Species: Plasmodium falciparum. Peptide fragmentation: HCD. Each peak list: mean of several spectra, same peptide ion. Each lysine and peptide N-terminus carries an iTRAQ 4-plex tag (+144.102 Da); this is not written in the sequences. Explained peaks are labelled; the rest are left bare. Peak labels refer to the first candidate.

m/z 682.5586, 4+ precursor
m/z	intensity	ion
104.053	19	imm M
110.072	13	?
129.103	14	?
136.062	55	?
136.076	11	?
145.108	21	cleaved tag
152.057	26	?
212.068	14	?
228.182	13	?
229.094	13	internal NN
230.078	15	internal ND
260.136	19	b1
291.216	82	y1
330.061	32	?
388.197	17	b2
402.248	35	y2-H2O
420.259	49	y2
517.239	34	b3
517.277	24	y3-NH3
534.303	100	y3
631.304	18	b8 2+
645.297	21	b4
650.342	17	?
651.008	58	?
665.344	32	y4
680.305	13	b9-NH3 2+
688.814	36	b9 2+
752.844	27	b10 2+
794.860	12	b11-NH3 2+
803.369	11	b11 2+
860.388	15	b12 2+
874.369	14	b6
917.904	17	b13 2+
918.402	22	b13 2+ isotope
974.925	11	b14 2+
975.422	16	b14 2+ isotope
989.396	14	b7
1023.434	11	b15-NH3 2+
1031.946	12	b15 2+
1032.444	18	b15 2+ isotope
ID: DQEQNDDKDQTNDNNMNEK (prob. 99%)
Theoretical neutral mass: 2726.2051 Da
Bond coverage: 17 of 18